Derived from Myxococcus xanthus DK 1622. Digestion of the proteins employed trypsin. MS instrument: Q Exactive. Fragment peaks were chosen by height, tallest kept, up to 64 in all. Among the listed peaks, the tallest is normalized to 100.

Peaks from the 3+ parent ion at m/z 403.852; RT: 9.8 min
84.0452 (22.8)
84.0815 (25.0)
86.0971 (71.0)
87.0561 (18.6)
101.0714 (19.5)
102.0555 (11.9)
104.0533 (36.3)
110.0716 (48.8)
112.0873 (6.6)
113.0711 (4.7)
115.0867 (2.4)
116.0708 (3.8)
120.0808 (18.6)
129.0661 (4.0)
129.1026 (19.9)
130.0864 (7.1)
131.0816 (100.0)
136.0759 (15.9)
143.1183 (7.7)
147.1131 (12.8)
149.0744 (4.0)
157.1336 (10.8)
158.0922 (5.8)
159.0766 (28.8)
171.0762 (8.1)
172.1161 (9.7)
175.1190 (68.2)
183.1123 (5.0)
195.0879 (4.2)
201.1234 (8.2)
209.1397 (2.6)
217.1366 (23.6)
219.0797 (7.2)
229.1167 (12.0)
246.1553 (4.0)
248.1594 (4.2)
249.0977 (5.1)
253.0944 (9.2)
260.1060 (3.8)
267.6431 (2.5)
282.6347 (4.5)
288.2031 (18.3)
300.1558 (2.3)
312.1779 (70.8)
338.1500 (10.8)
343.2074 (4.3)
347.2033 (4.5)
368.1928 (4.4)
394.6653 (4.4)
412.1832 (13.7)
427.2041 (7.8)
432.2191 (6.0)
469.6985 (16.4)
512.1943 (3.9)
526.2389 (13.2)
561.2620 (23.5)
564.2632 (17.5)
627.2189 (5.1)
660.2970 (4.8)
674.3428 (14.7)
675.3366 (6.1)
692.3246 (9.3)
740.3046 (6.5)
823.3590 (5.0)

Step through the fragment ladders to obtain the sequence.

Precursor m/z 403.852 at 3+ works out to 1208.534 Da neutral mass.

y-ion series, C-terminus onward, starting at 19.018 (water plus a proton):
y1 175.1190: +156.1012 = R
y2 312.1779: +137.0589 = H
y3 427.2041: +115.0262 = D
y4 564.2632: +137.0591 = H
y5 692.3246: +128.0614 = Q
y6 823.3590: +131.0344 = M
Going from the last y ion to the whole peptide (MH+): 386.18 = residues not identified by this step

What the steps support is [gap 386.18]MQHDHR; they leave the rest open.

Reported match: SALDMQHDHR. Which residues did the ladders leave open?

SALD weighs 386.180, for the gap of 386.18.
The whole peptide comes to 1208.536 Da, against 1208.534 measured.

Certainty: secure
Identified fragments: imm Q-NH3 at 84.0452; imm L/I at 86.0971; imm Q at 101.0714; imm M at 104.0533; imm H at 110.0716; imm R-NH3 at 112.0873; a2 at 131.0816; y1-NH3 at 158.0922; b2 at 159.0766; y1 at 175.1190; internal-LD-CO at 201.1234; internal-LD at 229.1167; internal-HD at 253.0944; internal-MQ at 260.1060; y4^2+ at 282.6347; internal-ALD at 300.1558; y2 at 312.1779; y5-NH3^2+ at 338.1500; y6^2+ at 412.1832; y3 at 427.2041; y7^2+ at 469.6985; internal-DMQH at 512.1943; y8^2+ at 526.2389; y4 at 564.2632; y5 at 692.3246; y6 at 823.3590